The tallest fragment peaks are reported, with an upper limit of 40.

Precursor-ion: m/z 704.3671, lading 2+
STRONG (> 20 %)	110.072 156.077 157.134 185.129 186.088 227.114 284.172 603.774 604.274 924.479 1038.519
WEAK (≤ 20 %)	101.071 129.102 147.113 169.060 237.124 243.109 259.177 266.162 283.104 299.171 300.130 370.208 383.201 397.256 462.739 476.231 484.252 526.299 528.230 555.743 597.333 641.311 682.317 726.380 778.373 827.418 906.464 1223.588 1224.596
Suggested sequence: ALGQNPTEAEIHK, 99%
PTMs: none
Monoisotopic mass: 1406.7154 Da
Precursor mass error: +3.0 ppm
Share of listed intensity explained: 65%
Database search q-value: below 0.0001
Peak identities: 101.071 Imm-Q, 110.072 Imm-H, 129.102 y1-H2O, 147.113 y1, 157.134 a2, 185.129 b2, 186.088 int GQ, 243.109 int QN, 266.162 y2-H2O, 284.172 y2, 299.171 int LGQ, 300.130 int GQN, 370.208 b4, 397.256 y3, 462.739 y8 2+, 484.252 b5, 526.299 y4, 528.230 int PTEAE, 597.333 y5, 641.311 int PTEAEI, 726.380 y6, 827.418 y7, 906.464 y8-H2O, 924.479 y8, 1038.519 y9, 1223.588 y11, 1224.596 y11 iso1

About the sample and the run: Peptides were generated by digestion with trypsin. For these spectra the fragmentation method was HCD.